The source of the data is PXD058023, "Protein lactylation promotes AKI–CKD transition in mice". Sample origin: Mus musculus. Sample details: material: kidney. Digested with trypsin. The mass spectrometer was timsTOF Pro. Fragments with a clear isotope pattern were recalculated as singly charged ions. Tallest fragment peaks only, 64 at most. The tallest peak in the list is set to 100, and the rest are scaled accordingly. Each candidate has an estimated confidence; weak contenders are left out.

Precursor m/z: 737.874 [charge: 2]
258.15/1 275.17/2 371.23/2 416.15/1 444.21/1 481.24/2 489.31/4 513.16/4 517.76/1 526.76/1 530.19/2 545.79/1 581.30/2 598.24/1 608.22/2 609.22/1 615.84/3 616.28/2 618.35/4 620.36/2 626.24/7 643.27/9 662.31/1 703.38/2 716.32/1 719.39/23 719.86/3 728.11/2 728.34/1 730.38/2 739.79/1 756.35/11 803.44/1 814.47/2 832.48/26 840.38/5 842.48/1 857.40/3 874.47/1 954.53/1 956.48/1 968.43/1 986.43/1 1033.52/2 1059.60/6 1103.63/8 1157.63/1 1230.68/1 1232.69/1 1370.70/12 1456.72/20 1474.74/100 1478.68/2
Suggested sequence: DEGNNLLTEK[hydroxyisobutyryl]QK - strong, 90%
Modifications: hydroxyisobutyrylation on K10
Formula: C61H103N17O25
Matched intensity: 71%
Bonds covered: 8 of 11
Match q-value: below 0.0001
Organism: Mus musculus
Measured neutral mass: 1473.733 Da
Order not shown by the fragments: D1-E2, G3-N4, Q11-K12
Ions assigned: y2-NH3 = 258.15 | y2 = 275.17 | b4 = 416.15 | y3 = 489.31 | b5-NH3 = 513.16 | b5 = 530.19 | y10^2 = 615.84 | y4 = 618.35 | b6-NH3 = 626.24 | b6 = 643.27 | y5 = 719.39 | b7 = 756.35 | y6-H2O = 814.47 | y6 = 832.48 | b8-NH3 = 840.38 | b8 = 857.40 | b9-H2O = 968.43 | y8 = 1059.60 | y10 = 1230.68 | precursor = 1474.74